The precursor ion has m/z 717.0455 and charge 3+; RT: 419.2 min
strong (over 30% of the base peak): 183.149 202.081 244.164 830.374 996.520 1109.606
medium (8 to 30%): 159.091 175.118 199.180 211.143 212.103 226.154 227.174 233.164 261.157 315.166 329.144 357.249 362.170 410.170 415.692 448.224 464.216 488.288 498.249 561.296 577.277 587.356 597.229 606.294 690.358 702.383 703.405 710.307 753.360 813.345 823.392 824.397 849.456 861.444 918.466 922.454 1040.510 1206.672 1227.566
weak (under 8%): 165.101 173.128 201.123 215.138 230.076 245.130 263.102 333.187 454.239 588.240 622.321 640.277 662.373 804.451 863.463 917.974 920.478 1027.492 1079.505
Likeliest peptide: KNPNFDNPIIFFDVMLPK
Confidence in the match: 0.99
Chemical formula: C102H153N23O26S | Calculated monoisotopic mass: 2148.1078 Da | Precursor mass error: +3.2 ppm | Explained intensity: 44% | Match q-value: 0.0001 | Residues the ladder does not order: K1-N4, F5-N7, P17-K18
Labelled peaks: 226.154 is y2-18 | 244.164 is y2 | 357.249 is y3 | 362.170 is int. FDV | 410.170 is int. FFD | 415.692 is b7^2+ | 454.239 is b4 | 464.216 is b8^2+ | 488.288 is y4 | 587.356 is y5 | 588.240 is int. PNFDN | 702.383 is y6 | 813.345 is b7-17 | 830.374 is b7 | 849.456 is y7 | 996.520 is y8 | 1040.510 is b9 | 1109.606 is y9
Probable second peptide in the scan: DAHDSALIVFC[+57.0215]DLIEC[+57.0215]IR [z=3] - 175.118 is y1 | 577.277 is y4 | 690.358 is y5 | 710.307 is b7 | 823.392 is b8 | 918.466 is y7 | 922.454 is b9

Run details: Taxonomy: Trichoplax sp. H2. Experimental condition: material: whole animals. Digestion of the proteins employed trypsin. Fragmentation by HCD; spectra measured on Q Exactive.